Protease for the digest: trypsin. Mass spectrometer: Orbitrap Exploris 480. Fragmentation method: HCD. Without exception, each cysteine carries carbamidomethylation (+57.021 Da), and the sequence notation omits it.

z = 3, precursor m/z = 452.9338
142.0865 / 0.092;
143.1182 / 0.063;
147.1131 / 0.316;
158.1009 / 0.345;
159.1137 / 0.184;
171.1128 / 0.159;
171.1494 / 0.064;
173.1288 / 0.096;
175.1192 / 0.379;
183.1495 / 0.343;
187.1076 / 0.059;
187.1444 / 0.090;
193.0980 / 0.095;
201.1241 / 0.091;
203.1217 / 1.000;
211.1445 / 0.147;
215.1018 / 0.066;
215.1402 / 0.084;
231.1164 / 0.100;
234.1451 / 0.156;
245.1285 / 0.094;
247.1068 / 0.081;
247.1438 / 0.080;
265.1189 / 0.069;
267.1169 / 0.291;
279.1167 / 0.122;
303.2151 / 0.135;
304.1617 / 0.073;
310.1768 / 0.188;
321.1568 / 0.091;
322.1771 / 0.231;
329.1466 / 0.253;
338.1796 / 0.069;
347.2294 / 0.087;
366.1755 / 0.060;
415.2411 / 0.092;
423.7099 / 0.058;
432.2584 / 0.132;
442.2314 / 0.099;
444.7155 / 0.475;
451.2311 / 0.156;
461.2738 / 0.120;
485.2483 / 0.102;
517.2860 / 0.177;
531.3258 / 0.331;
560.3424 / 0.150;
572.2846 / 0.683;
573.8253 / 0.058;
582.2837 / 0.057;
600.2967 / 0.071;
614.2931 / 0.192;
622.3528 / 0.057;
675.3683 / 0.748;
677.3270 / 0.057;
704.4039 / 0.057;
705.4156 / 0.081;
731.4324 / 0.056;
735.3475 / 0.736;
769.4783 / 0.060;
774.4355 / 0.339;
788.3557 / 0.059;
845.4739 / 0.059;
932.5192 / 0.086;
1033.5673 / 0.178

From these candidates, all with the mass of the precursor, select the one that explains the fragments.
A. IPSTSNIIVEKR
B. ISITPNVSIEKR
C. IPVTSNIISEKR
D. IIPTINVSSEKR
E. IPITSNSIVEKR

E, namely IPITSNSIVEKR.

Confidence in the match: confident, 99%
Ion assignments: 175.12 = y(1)+, 183.15 = a(2)+, 531.33 = y(4)+, 1033.57 = y(9)+, 517.29 = y(9)++, 211.14 = b(2)+, 303.22 = y(2)+, 432.26 = y(3)+, 415.24 = y(11)+++, 932.52 = y(8)+, 845.47 = y(7)+, 573.83 = y(10)++, 622.35 = y(11)++, 731.43 = y(6)+
Probable co-eluting peptide: MVDVNLSK (2+), giving 147.11 = y(1)+, 231.12 = b(2)+, 234.15 = y(2)+, 347.23 = y(3)+, 461.27 = y(4)+, 560.34 = y(5)+, 675.37 = y(6)+, 774.44 = y(7)+